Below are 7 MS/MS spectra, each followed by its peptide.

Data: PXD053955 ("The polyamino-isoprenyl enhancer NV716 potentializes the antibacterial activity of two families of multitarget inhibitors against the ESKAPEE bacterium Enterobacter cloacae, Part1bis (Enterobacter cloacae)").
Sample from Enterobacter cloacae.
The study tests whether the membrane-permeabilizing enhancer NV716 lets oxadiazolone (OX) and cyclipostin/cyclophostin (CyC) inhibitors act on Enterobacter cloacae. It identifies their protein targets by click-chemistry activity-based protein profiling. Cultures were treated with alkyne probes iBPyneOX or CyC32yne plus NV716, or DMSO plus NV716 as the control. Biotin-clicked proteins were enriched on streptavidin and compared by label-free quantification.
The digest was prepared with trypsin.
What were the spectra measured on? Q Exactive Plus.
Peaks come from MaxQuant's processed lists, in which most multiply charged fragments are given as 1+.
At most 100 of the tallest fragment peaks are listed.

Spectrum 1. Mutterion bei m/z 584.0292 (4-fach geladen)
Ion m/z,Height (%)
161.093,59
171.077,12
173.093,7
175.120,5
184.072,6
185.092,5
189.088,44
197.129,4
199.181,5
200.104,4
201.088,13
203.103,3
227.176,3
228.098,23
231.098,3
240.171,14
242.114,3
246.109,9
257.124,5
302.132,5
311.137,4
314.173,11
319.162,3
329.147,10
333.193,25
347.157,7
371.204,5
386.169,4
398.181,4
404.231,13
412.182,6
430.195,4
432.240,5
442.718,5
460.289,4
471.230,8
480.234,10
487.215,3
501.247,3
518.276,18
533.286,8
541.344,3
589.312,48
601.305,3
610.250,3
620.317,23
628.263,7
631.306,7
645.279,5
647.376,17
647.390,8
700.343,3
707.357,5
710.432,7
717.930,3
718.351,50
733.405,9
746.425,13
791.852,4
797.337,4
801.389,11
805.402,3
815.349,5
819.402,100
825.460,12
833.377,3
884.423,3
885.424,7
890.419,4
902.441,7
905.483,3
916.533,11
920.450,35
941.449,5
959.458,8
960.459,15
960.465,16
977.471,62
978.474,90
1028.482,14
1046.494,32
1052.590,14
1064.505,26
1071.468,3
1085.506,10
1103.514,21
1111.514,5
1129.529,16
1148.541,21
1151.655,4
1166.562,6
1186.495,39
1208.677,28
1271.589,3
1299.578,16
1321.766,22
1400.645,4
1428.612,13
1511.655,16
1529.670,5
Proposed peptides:
#1 YHRPESWDDLETALSTAWR (0.90)
Calculated mass: 2332.0873 Da
Fragment assignments:
mz,ion
1186.50,b(9)
620.32,y(5)
1299.58,b(10)
1511.66,b(12)-H2O
1428.61,b(11)
1085.51,y(18)++
733.41,y(6)
533.29,y(4)
175.12,y(1)
1529.67,b(12)
432.24,y(3)
890.42,y(15)++
791.85,b(13)-H2O++
1271.59,a(10)
1071.47,b(8)
905.48,y(8)

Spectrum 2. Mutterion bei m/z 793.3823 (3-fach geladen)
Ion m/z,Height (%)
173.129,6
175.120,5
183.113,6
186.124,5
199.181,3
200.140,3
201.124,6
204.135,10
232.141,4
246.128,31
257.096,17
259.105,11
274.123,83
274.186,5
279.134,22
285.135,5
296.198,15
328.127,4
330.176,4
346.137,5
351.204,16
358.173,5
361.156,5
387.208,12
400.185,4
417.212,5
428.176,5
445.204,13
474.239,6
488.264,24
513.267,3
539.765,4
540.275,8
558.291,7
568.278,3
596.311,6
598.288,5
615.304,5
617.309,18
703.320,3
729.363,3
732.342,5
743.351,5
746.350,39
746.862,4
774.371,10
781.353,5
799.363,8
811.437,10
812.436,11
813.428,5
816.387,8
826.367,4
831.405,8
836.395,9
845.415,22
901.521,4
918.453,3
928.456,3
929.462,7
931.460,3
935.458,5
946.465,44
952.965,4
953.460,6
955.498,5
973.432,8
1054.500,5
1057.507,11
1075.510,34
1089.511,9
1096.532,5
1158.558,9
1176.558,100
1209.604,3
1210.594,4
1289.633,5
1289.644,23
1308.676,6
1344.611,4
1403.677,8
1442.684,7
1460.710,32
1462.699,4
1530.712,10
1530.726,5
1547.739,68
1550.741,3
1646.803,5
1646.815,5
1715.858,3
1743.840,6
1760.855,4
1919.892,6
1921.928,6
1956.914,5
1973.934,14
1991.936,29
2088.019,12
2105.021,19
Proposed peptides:
#1 LC[+57.0215]LSGSNVSGNITETVEEHFGK (0.99)
Calculated mass: 2377.1220 Da
Fragment assignments:
mz,ion
1176.56,y(10)
274.12,b(2)
1547.74,y(14)
946.47,y(8)
746.35,y(6)
1075.51,y(9)
1460.71,y(13)
246.13,a(2)
1991.94,y(19)
488.26,y(4)
845.42,y(7)
2105.02,y(20)
617.31,y(5)
351.20,y(3)
1973.93,y(19)-H2O
387.21,b(3)
259.11,int GSN
1057.51,y(9)-H2O
204.14,y(2)
1530.71,y(14)-NH3
774.37,y(14)++
1158.56,y(10)-H2O
1089.51,b(11)
831.41,b(8)
1403.68,y(12)
1442.68,y(13)-H2O
1743.84,b(17)-H2O
201.12,int LS
953.46,y(18)++ isotope
474.24,b(4)
183.11,int LS-H2O
173.13,int LS-CO
732.34,b(7)
358.17,int GSNV
346.14,int SGSN
361.16,int C[+57.0215]LS
186.12,y(2)-H2O
1646.80,y(15)
285.14,int HF
1289.63,y(11)
1760.86,y(16)
952.97,y(18)++
928.46,y(8)-H2O

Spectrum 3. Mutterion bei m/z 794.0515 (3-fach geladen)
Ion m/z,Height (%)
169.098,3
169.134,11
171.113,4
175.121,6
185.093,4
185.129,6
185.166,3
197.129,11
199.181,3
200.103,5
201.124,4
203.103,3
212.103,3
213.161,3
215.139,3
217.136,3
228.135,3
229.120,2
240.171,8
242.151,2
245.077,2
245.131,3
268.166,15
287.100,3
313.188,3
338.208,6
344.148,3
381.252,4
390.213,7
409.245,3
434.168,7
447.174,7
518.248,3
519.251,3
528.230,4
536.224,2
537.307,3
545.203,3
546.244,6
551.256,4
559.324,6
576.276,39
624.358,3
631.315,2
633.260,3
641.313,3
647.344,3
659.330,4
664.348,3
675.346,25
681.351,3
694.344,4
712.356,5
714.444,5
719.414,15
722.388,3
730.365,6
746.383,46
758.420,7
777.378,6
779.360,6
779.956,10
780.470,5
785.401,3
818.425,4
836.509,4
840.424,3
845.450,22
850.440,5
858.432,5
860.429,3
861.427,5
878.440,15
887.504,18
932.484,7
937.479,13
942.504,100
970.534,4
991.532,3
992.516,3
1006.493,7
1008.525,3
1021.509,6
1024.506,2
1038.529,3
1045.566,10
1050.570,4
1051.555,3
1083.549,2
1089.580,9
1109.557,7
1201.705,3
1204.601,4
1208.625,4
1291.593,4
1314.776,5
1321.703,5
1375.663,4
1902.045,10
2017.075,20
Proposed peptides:
#1 TTEDVLAQFGNDFPVAVGETGGR (0.98)
Calculated mass: 2379.1343 Da
Fragment assignments:
mz,ion
942.50,y(10)
746.38,y(8)
576.28,y(6)
675.35,y(7)
845.45,y(9)
268.17,int PVA
169.13,int PV-CO
197.13,int PV
1089.58,y(11)
434.17,int FGND
447.17,b(4)
390.21,y(4)
546.24,b(5)
185.13,int LA
730.37,b(7)
175.12,y(1)
858.43,b(8)
200.10,int AQ
861.43,y(17)++
712.36,b(7)-H2O
659.33,b(6)
1291.59,b(12)
185.09,b(2)-H2O
528.23,b(5)-H2O
1204.60,y(12)
171.11,int VA
1375.66,y(14)
641.31,b(6)-H2O
840.42,b(8)-H2O
203.10,b(2)
313.19,int LAQ
213.16,int VL
519.25,y(5)
185.17,int VL-CO
217.14,int FP-CO
518.25,a(5)
245.13,int FP
344.15,int EDV
228.14,int AVG
287.10,int GND
245.08,int ED

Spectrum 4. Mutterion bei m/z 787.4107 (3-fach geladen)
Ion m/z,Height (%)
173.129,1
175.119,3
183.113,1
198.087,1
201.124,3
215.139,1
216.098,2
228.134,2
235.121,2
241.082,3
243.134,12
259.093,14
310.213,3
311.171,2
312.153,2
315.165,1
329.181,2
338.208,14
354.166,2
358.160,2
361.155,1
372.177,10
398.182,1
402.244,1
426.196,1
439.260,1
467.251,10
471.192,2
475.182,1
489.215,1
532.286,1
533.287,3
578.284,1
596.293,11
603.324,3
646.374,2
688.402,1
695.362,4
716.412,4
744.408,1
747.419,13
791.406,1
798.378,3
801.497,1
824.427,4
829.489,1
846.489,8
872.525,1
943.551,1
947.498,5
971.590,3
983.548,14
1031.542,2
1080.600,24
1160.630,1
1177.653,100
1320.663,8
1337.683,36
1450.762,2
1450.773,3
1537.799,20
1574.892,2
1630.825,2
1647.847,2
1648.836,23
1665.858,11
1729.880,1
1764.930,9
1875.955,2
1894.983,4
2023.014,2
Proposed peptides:
#1 [-17.0265]-QLLEEVQSIC[+57.0215]PPHVTIMQVR (0.99)
Calculated mass: 2359.2028 Da
Fragment assignments:
mz,ion
1177.65,y(10)
1337.68,y(11)
1080.60,y(9)
1648.84,y(14)-NH3
1537.80,y(13)
983.55,y(8)
338.21,b(3)
259.09,int EE
747.42,y(6)
243.13,int LE
1665.86,y(14)
596.29,b(5)
467.25,b(4)
372.18,int LEE
1764.93,y(15)
846.49,y(7)
1320.66,y(11)-NH3
947.50,y(16)++
695.36,b(6)
824.43,y(14)-H2O++
310.21,a(3)
175.12,y(1)
533.29,y(4)
241.08,int EE-H2O
201.12,int SI
358.16,int EEV
1875.96,y(16)-H2O
329.18,int QSI
228.13,int VQ
646.37,y(5)
354.17,int LEE-H2O
1450.76,y(12)
1647.85,y(14)-H2O
2023.01,y(17)
235.12,int PH
216.10,int QS
311.17,int QSI-H2O
578.28,b(5)-H2O
215.14,int TI
361.16,int SIC[+57.0215]
1160.63,y(10)-NH3
315.17,int VQS
183.11,int SI-H2O
173.13,int SI-CO
532.29,y(9)-NH3++
489.22,int QSIC[+57.0215]
198.09,int QS-H2O
402.24,y(3)

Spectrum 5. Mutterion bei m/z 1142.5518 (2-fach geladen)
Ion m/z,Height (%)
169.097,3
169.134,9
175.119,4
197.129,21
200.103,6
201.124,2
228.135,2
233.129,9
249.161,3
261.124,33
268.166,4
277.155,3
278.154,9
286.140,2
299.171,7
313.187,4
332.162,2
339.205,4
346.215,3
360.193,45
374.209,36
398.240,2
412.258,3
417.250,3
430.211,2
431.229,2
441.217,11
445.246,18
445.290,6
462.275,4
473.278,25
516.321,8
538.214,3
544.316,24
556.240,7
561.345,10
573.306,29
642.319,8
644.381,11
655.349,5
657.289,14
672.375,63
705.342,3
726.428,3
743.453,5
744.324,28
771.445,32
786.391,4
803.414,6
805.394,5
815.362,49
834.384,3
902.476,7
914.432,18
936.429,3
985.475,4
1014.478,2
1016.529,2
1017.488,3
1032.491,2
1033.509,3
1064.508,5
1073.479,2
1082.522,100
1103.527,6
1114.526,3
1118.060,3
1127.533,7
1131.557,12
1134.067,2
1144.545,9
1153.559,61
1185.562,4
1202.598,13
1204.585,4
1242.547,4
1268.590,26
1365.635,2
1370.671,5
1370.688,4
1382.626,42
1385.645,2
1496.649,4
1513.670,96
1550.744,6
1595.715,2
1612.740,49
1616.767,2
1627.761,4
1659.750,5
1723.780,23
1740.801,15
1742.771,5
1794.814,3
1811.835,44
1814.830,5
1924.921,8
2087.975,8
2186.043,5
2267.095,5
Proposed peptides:
#1 VPYIAQVMNDAPAVASTDYMK (0.99)
Calculated mass: 2283.0915 Da
Fragment assignments:
mz,ion
1082.52,y(10)
1513.67,y(14)
672.38,b(6)
1153.56,y(11)
815.36,y(7)
1612.74,y(15)
360.19,b(3)
1811.84,y(17)
1382.63,y(13)
374.21,int PYI
261.12,y(2)-NH3
771.45,b(7)
573.31,int PYIAQ
744.32,y(6)
1268.59,y(12)
473.28,b(4)
544.32,b(5)
1723.78,y(16)-NH3
197.13,b(2)
445.25,int PYIA
914.43,y(8)
1740.80,y(16)
657.29,y(5)
1202.60,b(11)
1131.56,b(10)
644.38,a(6)
441.22,y(3)
169.13,a(2)
278.15,y(2)
2087.98,y(19)
516.32,a(5)
1924.92,y(18)
902.48,b(8)
299.17,int AQV
556.24,y(4)
200.10,int AQ
1064.51,y(10)-H2O
1370.67,b(13)
655.35,b(6)-NH3
313.19,int IAQ
1185.56,b(11)-NH3
985.48,y(9)
268.17,int PAV
339.21,int APAV
1496.65,y(14)-NH3
169.10,int AP
1794.81,y(17)-NH3
412.26,int IAQV
249.16,int YI-CO
1114.53,b(10)-NH3
277.16,int YI
228.14,int QV
1595.72,y(15)-NH3
1016.53,b(9)
430.21,int AQVM

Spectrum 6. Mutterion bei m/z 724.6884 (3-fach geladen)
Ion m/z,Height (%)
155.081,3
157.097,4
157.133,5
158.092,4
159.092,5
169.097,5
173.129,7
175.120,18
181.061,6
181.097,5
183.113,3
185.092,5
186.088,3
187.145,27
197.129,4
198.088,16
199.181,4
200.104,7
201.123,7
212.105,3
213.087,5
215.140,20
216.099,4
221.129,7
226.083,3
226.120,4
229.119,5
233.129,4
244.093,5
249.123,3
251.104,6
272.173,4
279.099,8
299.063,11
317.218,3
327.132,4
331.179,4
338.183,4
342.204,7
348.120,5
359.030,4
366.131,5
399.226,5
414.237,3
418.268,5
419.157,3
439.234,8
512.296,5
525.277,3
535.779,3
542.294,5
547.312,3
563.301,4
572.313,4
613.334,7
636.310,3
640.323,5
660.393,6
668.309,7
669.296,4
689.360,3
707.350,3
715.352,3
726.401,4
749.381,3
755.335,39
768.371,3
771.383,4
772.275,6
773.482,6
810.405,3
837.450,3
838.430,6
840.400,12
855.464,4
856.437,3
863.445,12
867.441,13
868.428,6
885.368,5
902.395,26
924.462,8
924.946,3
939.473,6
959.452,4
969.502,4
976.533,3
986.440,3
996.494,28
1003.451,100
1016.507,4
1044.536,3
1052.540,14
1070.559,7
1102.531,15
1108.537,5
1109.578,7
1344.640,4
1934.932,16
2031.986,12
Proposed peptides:
#1 TLAQQALENTVTFSNDTYR (0.99)
Calculated mass: 2171.0495 Da
Fragment assignments:
mz,ion
1003.45,y(8)
755.34,y(6)
187.15,a(2)
902.40,y(7)
215.14,b(2)
175.12,y(1)
198.09,int NT-H2O
1102.53,y(9)
1052.54,b(10)-H2O
439.23,y(3)
1070.56,b(10)
201.12,int TV
221.13,int TF-CO
668.31,y(5)
200.10,int AQ
173.13,int TV-CO
613.33,b(6)
838.43,b(8)-NH3
542.29,b(5)
885.37,y(7)-NH3
244.09,int EN
216.10,int NT
338.18,y(2)
197.13,b(2)-H2O
855.46,b(8)
158.09,y(1)-NH3
969.50,b(9)
525.28,b(5)-NH3
837.45,b(8)-H2O
249.12,int TF
414.24,b(4)
986.44,y(8)-NH3
226.08,int EN-H2O
183.11,int TV-H2O

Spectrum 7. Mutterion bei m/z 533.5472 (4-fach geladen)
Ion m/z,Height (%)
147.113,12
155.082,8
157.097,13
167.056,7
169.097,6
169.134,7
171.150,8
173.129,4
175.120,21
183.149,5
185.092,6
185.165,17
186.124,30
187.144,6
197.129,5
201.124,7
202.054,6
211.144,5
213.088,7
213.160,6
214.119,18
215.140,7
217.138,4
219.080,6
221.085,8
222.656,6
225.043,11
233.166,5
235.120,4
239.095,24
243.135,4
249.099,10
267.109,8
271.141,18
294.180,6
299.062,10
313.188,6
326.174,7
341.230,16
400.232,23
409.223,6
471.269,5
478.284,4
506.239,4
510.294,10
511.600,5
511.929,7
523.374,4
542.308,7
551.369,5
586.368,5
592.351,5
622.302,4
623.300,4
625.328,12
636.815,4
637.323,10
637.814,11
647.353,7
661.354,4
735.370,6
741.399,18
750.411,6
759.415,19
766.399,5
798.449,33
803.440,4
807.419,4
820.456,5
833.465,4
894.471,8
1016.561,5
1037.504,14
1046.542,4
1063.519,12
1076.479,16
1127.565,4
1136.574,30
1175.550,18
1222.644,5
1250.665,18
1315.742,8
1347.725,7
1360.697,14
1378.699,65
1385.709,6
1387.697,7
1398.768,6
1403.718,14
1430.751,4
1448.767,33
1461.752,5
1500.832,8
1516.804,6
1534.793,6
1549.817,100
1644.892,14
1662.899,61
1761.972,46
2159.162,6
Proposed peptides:
#1 GVNVVLTTGRPYAGVHSYLK (0.99)
Calculated mass: 2130.1586 Da
Fragment assignments:
mz,ion
1549.82,y(14)
1662.90,y(15)
1761.97,y(16)
1448.77,y(13)
271.14,b(3)
1644.89,y(15)-H2O
157.10,b(2)
147.11,y(1)
510.29,y(4)
647.35,y(5)
1347.73,y(12)
313.19,int VNV
766.40,y(14)-H2O++
803.44,y(7)
1430.75,y(13)-H2O